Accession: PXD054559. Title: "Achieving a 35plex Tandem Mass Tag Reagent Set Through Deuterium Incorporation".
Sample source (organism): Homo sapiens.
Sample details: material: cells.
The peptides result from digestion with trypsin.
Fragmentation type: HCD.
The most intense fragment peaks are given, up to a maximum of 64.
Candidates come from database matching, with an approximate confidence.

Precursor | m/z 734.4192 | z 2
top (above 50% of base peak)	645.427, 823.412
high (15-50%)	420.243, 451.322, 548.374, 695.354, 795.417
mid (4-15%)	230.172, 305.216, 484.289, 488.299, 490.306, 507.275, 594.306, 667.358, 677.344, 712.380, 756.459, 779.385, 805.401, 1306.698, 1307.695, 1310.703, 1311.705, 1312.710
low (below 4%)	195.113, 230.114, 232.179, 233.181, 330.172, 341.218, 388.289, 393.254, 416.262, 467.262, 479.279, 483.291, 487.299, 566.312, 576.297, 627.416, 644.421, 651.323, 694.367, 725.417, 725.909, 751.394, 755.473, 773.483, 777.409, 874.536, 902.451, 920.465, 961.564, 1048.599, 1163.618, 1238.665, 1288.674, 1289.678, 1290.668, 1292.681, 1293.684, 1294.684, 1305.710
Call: [TMTpro]-DSSTQPPK[TMTpro]
Certainty: 99%
Formula: C51[13C]14H108N12[15N]4O21
Monoisotopic mass: 1466.8226 Da
Precursor mass error: +0.8 ppm
Intensity explained: 71%
Bonds covered: 7 of 7
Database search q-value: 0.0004
Protein: Zinc finger CCCH domain-containing protein 18 (ZC3H18, Q86VM9)
Measured neutral mass: 1466.824 Da
Order not fixed by the main ion series: none
Annotation: 195.113 [int PP]; 230.114 [int TQ]; 305.216 [cleaved tag]; 420.243 [b1]; 451.322 [y1]; 479.279 [a2]; 507.275 [b2]; 548.374 [y2]; 566.312 [a3]; 576.297 [b3-H2O]; 594.306 [b3]; 627.416 [y3-H2O]; 645.427 [y3]; 667.358 [a4]; 677.344 [b4-H2O]; 695.354 [b4]; 725.417 [p-H2O^2]; 725.909 [p-NH3^2]; 755.473 [y4-H2O]; 756.459 [y4-NH3]; 773.483 [y4]; 795.417 [a5]; 805.401 [b5-H2O]; 823.412 [b5]; 874.536 [y5]; 902.451 [b6-H2O]; 920.465 [b6]; 961.564 [y6]; 1048.599 [y7]